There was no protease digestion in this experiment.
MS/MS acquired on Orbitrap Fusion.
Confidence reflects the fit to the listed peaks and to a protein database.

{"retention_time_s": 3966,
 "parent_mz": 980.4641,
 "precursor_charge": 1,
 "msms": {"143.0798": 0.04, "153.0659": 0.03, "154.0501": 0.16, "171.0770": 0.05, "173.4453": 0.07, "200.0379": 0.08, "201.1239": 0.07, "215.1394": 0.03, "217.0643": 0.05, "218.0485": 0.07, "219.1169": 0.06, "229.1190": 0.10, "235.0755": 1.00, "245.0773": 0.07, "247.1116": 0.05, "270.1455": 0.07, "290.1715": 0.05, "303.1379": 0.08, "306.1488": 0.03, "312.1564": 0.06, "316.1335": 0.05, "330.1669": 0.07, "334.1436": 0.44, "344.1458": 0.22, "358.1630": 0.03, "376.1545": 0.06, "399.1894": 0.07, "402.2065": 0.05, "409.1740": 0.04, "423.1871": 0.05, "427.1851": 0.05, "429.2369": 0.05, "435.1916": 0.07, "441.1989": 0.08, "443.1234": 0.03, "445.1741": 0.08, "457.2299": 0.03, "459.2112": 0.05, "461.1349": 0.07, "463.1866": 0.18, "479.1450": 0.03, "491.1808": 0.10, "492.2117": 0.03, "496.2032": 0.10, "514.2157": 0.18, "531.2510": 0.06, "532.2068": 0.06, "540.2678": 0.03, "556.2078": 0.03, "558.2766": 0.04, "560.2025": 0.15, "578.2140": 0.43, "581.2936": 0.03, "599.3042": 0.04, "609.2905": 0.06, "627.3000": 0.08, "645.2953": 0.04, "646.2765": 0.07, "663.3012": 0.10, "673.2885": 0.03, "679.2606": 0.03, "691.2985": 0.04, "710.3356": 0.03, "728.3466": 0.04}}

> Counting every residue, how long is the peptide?
It has 9 residues.

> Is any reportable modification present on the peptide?
Yes, this peptide has oxidation on M2.

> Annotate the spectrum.
290.17 (y3 +TGL) | 235.08 (b2 +SM(+15.99)) | 334.14 (b3 +V) | 463.19 (b4 +E) | 578.21 (b5 +D) | 691.30 (b6 +I) | 171.08 (b2-64) | 270.15 (b3-64) | 399.19 (b4-64) | 445.17 (b4-18) | 514.22 (b5-64) | 560.20 (b5-18) | 627.30 (b6-64) | 673.29 (b6-18) | 728.35 (b7-64) | 306.15 (a3) | 435.19 (a4) | 663.30 (a6) | 201.12 (internal VE-28) | 215.14 (internal IT) | 219.12 (internal M(+15.99)V-28) | 229.12 (internal VE) | 245.08 (internal ED) | 247.11 (internal M(+15.99)V) | 312.16 (internal DIT-18) | 330.17 (internal DIT) | 344.15 (internal VED) | 358.16 (internal EDI) | 376.15 (internal M(+15.99)VE) | 457.23 (internal VEDI) | 459.21 (internal EDIT) | 491.18 (internal M(+15.99)VED)

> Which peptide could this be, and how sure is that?
1. SM(+15.99)VEDITGL (prob. 99%)

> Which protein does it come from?
Desmoplakin (DSP, P15924), residues 2792 to 2800.

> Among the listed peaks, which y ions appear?
y3.

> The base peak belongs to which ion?
The ion b2 accounts for m/z 235.0755: the first 2 residues (SM), charge 1+.

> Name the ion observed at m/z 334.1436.
m/z: 334.1436 | Ion: b3 | Description: the first 3 residues (SMV), charge 1+